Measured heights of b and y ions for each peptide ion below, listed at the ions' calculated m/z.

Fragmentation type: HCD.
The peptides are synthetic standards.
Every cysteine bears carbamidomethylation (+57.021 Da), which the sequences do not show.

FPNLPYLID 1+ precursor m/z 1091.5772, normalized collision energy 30
245.128	330	b2
247.129	50	y2
359.171	999	b3
360.213	120	y3
472.255	829	b4
523.276	60	y4
569.308	120	b5
620.329	899	y5
732.372	340	b6
733.413	140	y6
845.456	350	b7
944.509	40	y8
958.540	140	b8

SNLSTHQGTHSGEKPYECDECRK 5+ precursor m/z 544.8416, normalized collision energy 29
147.113	43	y1
202.082	999	b2
232.126	58	y3++
296.647	203	y4++
315.166	116	b3
402.198	43	b4
419.506	232	y9+++
434.176	116	y6++
463.245	130	y3
498.697	87	y7++
524.226	159	y12+++
532.249	58	b10++
553.236	217	y13+++
580.229	116	y8++
592.287	130	y4
598.923	58	y14+++
628.755	492	y9++
651.612	246	y16+++
668.797	43	b13++
692.803	101	y10++
694.299	145	y17+++
707.314	72	y5
739.985	261	y18+++
773.667	159	y19+++
785.835	116	y12++
802.678	217	y20+++
829.351	319	y13++
867.345	87	y6
1040.944	43	y17++
1256.503	43	y9

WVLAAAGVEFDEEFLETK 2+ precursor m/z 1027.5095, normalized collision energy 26
147.113	30	y1
248.160	200	y2
286.155	559	b2
377.203	160	y3
399.239	430	b3
470.276	380	b4
490.287	130	y4
541.313	440	b5
612.350	460	b6
637.356	130	y5
669.372	200	b7
766.398	90	y6
768.440	330	b8
792.875	40	y14++
884.936	340	y16++
895.441	110	y7
897.483	150	b9
1010.468	310	y8
1157.536	410	y9
1286.579	889	y10
1385.647	260	y11
1442.669	999	y12
1513.706	639	y13
1584.743	350	y14
1655.780	230	y15
1768.864	50	y16

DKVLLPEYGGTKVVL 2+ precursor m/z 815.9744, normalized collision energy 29
231.170	60	y2
244.129	350	b2
343.198	420	b3
456.282	569	b4
458.334	60	y4
508.277	10	b9++
531.795	20	y10++
559.381	20	y5
569.366	829	b5
616.403	20	y6
651.359	20	b12++
673.424	60	y7
700.893	220	b13++
750.427	150	b14++
758.461	30	y14++
795.461	30	b7
836.488	80	y8
958.524	30	b8
965.530	20	y9
1062.583	999	y10
1072.567	20	b10
1173.615	30	b11
1175.667	200	y11
1288.751	130	y12
1301.710	30	b12
1387.820	50	y13
1400.778	20	b13

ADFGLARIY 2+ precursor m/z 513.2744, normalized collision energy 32
182.081	80	y1
187.071	170	b2
295.165	30	y2
334.140	30	b3
366.195	10	b7++
391.161	70	b4
420.242	70	y7++
451.266	110	y3
504.245	30	b5
522.303	629	y4
635.388	340	y5
692.409	999	y6
731.383	60	b7
839.477	290	y7
844.468	20	b8
954.504	60	y8

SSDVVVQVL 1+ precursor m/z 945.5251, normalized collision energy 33
132.102	90	y1
175.071	20	b2
231.170	30	y2
290.098	579	b3
359.229	40	y3
389.167	999	b4
458.297	10	y4
488.235	749	b5
587.304	190	b6
715.362	90	b7
814.430	40	b8

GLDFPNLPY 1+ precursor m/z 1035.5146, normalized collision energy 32
171.113	140	b2
279.134	999	y2
286.140	859	b3
392.218	350	y3
433.208	250	b4
530.261	160	b5
603.314	490	y5
644.304	450	b6
750.382	110	y6
757.388	949	b7

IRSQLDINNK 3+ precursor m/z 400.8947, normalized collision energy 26
147.113	30	y1
243.145	100	b4++
244.645	40	y4++
261.156	130	y2
270.192	80	b2
299.687	20	b5++
302.158	10	y5++
357.224	40	b3
358.701	10	y6++
375.199	390	y3
485.283	999	b4
488.283	410	y4
544.296	90	y9++
598.367	110	b5
603.310	699	y5
713.394	210	b6
716.394	90	y6

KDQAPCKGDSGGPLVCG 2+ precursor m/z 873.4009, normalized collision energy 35
236.070	999	y2
244.129	280	b2
335.138	280	y3
372.188	170	b3
443.225	689	b4
545.275	170	y5
601.267	150	b12++
602.297	40	y6
649.793	330	b13++
700.308	140	b6
706.335	500	b14++
755.870	210	b15++
828.403	150	b7
885.425	40	b8
1000.452	190	b9
1087.484	50	b10
1144.505	80	b11
1201.527	260	b12
1303.577	120	y13
1411.663	70	b14

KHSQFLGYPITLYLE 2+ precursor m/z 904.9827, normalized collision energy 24
148.060	30	y1
261.145	130	y2
266.161	20	b2
424.208	110	y3
481.252	30	b4
529.775	20	b9++
537.292	40	y4
586.317	30	b10++
628.320	70	b5
636.840	160	b11++
638.340	50	y5
693.382	480	b12++
741.404	80	b6
774.914	999	b13++
798.426	30	b7
831.456	619	b14++
848.476	190	y7
961.489	340	b8
1011.540	10	y8
1058.542	20	b9
1068.561	10	y9
1171.626	130	b10
1272.674	30	b11
1385.758	90	b12
1548.821	20	b13

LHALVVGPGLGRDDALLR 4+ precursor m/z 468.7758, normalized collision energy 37
175.119	280	y1
251.150	290	b2
288.203	40	y2
322.187	569	b3
394.891	150	y11+++
401.287	30	y3
435.271	300	b4
458.254	170	y8++
472.324	230	y4
514.796	170	y9++
534.340	340	b5
543.307	999	y10++
587.351	80	y5
591.833	360	y11++
620.344	390	y12++
633.408	20	b6
669.878	50	y13++
690.430	30	b7
702.378	60	y6

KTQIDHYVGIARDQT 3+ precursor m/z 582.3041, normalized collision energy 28
120.066	73	y1
362.193	353	b6++
430.235	88	y8++
443.725	470	b7++
493.259	294	b8++
511.767	29	y9++
519.252	29	y4
521.769	103	b9++
578.311	44	b10++
580.296	44	y10++
586.320	88	b5
590.289	191	y5
637.810	29	y11++
694.352	44	y12++
703.373	88	y6
723.378	455	b6
758.381	132	y13++
760.395	999	y7
808.905	397	y14++
813.423	44	b14++
859.463	441	y8
886.442	44	b7
1022.527	88	y9